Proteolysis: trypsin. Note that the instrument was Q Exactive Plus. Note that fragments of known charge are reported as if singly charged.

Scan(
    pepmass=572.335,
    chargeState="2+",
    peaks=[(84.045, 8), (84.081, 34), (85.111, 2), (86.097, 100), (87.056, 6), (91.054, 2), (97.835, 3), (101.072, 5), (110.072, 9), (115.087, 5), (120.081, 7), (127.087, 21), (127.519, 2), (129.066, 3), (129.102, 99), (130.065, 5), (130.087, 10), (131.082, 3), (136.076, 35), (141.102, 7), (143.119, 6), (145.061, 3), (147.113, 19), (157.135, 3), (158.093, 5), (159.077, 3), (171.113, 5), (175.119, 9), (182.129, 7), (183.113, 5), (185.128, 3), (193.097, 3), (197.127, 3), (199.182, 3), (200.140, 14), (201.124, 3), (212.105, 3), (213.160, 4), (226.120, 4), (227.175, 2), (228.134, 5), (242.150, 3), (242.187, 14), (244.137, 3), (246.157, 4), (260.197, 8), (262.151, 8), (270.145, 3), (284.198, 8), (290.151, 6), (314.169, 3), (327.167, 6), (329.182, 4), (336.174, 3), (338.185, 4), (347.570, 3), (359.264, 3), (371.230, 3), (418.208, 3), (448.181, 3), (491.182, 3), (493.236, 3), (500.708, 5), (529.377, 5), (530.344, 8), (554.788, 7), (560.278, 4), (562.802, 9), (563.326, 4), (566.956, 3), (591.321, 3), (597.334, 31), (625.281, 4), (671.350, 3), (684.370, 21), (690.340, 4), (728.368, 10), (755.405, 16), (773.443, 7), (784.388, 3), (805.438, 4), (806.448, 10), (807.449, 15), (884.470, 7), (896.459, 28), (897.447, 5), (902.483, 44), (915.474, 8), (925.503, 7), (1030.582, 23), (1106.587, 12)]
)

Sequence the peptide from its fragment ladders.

For precursor m/z 572.335 and charge 2+: neutral mass 1142.655 Da.

For the y series, read from the C-terminus and start from water plus a proton (19.018):
y1 147.113: +128.095 = K
y2 260.197: +113.084 = L/I
y3 359.264: +99.067 = V
y5 529.377: +170.113 = maybe A + V, or G + L/I; order not shown
y7 773.443: +244.066 = maybe D + E; order not shown
y8 902.483: +129.040 = E
y9 1030.582: +128.099 = K
Taking the last y ion from MH+ leaves 113.08 = L/I

b ladder, read from the N-terminal end, beginning with a proton (1.007):
b2 242.187: +241.180 = maybe K + L/I; order not shown
b3 371.230: +129.043 = E
b(n) 884.470: +513.240 = a stretch of undetermined residues
Beyond the last b ion, up to the whole peptide (MH+, less water): 241.18 = maybe K + L/I; order not shown

Together the steps give LKE(244.066 Da)(170.113 Da)VLK, with each open stretch written as its mass. Any L could be I.

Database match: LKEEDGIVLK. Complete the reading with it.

244.066: ED, 244.070 by calculation
170.113: GI, 170.106 by calculation
Calculated mass 1142.655 Da; observed 1142.655 Da.

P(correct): 99%
Interpreted peaks: immonium E-H2O at 84.045, immonium K-NH3 at 84.081, immonium L/I at 86.097, y1-H2O at 129.102, y1-NH3 at 130.087, y1 at 147.113, b2 at 242.187, y2 at 260.197, y3 at 359.264, b3 at 371.230, y5 at 529.377, precursor-H2O(2+) at 563.326, y7 at 773.443, b8 at 884.470, y8 at 902.483, y9 at 1030.582